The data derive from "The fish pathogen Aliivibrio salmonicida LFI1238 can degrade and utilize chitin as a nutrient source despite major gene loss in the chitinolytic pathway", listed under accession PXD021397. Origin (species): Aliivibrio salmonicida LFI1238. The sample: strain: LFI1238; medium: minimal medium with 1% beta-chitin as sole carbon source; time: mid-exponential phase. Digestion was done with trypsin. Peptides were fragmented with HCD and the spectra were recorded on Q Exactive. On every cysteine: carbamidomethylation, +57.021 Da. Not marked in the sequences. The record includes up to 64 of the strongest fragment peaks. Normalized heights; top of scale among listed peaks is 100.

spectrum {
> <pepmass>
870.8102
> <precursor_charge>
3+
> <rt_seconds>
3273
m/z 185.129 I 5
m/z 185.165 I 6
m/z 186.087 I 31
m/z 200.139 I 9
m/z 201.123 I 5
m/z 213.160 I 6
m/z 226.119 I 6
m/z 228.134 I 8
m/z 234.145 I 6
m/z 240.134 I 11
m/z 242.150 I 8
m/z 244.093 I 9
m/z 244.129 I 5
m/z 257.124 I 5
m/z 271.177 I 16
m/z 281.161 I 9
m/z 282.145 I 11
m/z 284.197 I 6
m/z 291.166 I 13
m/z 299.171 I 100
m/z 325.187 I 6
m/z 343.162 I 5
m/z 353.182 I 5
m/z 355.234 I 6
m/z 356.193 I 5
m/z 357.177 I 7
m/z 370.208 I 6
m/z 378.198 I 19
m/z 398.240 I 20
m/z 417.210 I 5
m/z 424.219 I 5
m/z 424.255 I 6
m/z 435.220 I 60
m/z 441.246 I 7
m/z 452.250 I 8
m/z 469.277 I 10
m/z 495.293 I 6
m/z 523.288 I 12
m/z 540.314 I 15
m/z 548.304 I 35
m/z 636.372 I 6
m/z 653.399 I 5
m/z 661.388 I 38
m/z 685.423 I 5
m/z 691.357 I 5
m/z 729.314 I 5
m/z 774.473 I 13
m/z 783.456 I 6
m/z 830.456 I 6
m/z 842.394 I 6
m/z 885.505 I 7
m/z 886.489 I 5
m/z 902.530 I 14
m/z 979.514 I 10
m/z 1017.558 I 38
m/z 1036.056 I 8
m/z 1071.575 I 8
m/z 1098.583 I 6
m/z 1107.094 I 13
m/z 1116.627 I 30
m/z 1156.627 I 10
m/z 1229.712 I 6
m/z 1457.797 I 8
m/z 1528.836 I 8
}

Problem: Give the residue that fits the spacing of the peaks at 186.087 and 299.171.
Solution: The gap is 113.084, which matches leucine or isoleucine (L/I), residue mass 113.084.

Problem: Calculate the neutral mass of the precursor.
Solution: 2609.409 Da, the result of (m/z minus 1.00728) times 3.

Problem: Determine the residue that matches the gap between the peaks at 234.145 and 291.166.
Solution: They sit 57.021 apart, and that matches glycine (G) (residue mass 57.021).

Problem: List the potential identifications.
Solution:
  NALVAALGEDKANNLVDQILLGSGSK	99%

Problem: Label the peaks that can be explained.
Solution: 185.129 = int. AL, 185.165 = int. LV-CO, 186.087 = b2, 200.139 = int. KA, 213.160 = int. LV, 228.134 = int. NL, 234.145 = y2, 242.150 = int. QI, 244.093 = int. DQ, 244.129 = int. DK, 271.177 = a3, 281.161 = b3-H2O, 282.145 = b3-NH3, 284.197 = int. ALV, 291.166 = y3, 299.171 = b3, 343.162 = int. VDQ, 355.234 = int. QIL, 357.177 = int. DQI, 378.198 = y4, 398.240 = b4, 417.210 = y5-H2O, 435.220 = y5, 441.246 = int. NNLV, 452.250 = b5-NH3, 469.277 = b5, 523.288 = b6-NH3, 540.314 = b6, 548.304 = y6, 636.372 = b7-NH3, 653.399 = b7, 661.388 = y7, 691.357 = b14^2, 774.473 = y8, 885.505 = y9-NH3, 886.489 = y17^2, 902.530 = y9, 979.514 = y19^2, 1017.558 = y10, 1036.056 = y20^2, 1071.575 = y21^2, 1098.583 = y22-NH3^2, 1107.094 = y22^2, 1116.627 = y11, 1156.627 = y23^2, 1229.712 = y12, 1457.797 = y14, 1528.836 = y15

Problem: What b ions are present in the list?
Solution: b2, b3, b4, b5, b6, b7 and b14.

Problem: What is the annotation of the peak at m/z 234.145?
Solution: Assignment for m/z 234.145: y2, i.e. the last 2 residues (SK), charge 1+.

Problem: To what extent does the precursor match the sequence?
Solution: The expected m/z is 870.8081, making the error +2.4 ppm.

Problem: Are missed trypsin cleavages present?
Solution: 1: after K11.